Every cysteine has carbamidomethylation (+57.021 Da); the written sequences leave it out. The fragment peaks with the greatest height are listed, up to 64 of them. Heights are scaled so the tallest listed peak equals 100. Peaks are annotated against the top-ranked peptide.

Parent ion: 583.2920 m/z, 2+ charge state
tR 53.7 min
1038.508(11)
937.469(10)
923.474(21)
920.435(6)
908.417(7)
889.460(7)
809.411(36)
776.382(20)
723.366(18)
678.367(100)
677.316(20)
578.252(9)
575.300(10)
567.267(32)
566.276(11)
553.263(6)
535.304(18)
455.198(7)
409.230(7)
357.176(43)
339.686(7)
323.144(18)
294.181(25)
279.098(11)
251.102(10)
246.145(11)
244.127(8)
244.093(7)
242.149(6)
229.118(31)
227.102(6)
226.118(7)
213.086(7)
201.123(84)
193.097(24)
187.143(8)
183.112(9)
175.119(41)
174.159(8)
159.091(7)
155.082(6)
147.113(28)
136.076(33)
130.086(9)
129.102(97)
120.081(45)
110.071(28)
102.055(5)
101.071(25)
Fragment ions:
  175.119 y1+
  409.230 y3+
  678.367 y6+
  339.686 y6++
  809.411 y7+
  937.469 y8+
  229.118 b2+
  357.176 b3+
  920.435 y8-NH3+
  567.267 b5-H2O+
  201.123 a2+
  242.149 int IQ
  101.071 imm. Q
  110.071 imm. H
Peptide candidates: {"DIQMPATPHR": "98%"}
PTMs: none
Formula: C49H80N16O15S
Bond coverage: 5 of 9
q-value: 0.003
Measured neutral mass: 1164.569 Da

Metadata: The proteins had been digested by trypsin. The instrument was Q Exactive HF, and the fragmentation method was HCD.